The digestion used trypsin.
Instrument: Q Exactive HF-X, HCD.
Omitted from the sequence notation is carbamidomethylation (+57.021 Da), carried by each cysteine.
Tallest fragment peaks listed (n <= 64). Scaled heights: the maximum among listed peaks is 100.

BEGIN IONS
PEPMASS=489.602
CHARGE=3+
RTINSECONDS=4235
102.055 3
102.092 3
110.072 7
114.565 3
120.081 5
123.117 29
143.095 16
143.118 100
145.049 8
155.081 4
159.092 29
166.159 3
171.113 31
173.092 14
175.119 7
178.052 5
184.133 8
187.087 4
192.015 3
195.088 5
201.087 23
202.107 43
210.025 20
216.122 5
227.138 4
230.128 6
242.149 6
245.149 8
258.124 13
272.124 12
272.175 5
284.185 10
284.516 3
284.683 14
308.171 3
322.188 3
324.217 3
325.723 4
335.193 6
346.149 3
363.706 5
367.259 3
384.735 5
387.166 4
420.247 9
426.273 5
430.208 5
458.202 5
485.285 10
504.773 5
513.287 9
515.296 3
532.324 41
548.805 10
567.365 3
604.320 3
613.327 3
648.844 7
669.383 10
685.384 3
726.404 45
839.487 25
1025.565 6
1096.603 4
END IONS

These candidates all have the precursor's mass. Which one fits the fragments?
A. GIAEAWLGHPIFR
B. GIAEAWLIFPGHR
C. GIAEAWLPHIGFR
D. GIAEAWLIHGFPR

GIAEAWLGHPIFR, candidate A.

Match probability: 99%
Assigned peaks: 102.055: imm E | 110.072: imm H | 120.081: imm F | 143.118: a2 | 159.092: imm W | 171.113: b2 | 173.092: internal-AE-CO | 175.119: y1 | 195.088: internal-GH | 201.087: internal-AE | 230.128: internal-AW-CO | 242.149: b3 | 258.124: internal-AW | 272.124: internal-AEA | 308.171: internal-LGH | 322.188: y2 | 335.193: y5++ | 363.706: y6++ | 387.166: internal-EAW | 420.247: y7++ | 458.202: internal-AEAW | 504.773: y8-NH3++ | 513.287: y8++ | 515.296: y4-NH3 | 532.324: y4 | 548.805: y9++ | 604.320: y10-H2O++ | 613.327: y10++ | 648.844: y11++ | 669.383: y5 | 726.404: y6 | 839.487: y7 | 1025.565: y8 | 1096.603: y9